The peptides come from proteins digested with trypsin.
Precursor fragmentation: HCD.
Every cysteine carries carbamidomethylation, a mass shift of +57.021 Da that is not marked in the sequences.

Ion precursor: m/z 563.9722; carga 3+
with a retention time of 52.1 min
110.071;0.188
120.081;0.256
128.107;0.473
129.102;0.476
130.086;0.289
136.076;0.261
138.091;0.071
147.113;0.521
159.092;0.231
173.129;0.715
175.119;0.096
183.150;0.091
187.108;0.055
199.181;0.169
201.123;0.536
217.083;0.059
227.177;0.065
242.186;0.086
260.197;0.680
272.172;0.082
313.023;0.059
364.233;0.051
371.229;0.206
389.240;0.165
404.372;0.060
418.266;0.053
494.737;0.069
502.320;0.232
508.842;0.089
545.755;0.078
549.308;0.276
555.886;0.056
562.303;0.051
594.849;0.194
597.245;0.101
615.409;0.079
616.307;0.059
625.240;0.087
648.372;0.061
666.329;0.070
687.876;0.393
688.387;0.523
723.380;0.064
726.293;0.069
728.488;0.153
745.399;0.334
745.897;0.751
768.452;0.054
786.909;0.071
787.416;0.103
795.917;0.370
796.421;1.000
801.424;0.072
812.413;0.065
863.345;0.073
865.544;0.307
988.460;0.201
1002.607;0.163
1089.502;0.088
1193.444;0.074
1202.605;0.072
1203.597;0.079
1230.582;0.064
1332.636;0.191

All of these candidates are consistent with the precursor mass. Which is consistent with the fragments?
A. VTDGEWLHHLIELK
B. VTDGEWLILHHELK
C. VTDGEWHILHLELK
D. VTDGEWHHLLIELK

Best fit: D
In terms of matched b and y ions, the counts are 11 for A, 9 for B, 11 for C and 13 for D.

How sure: 0.99
Identified fragments: 110.071 H immonium, 129.102 y1-H2O, 130.086 y1-NH3, 147.113 y1, 159.092 W immonium, 173.129 a2, 199.181 LL-CO internal, 201.123 b2, 217.083 TD internal, 227.177 LL internal, 242.186 y2-H2O, 260.197 y2, 364.233 HLL internal, 371.229 y3-H2O, 389.240 y3, 502.320 y4, 594.849 y9^2, 615.409 y5, 687.876 y11^2, 728.488 y6, 745.399 y12^2, 786.909 y13-H2O^2, 787.416 y13-NH3^2, 795.917 y13^2, 865.544 y7, 1002.607 y8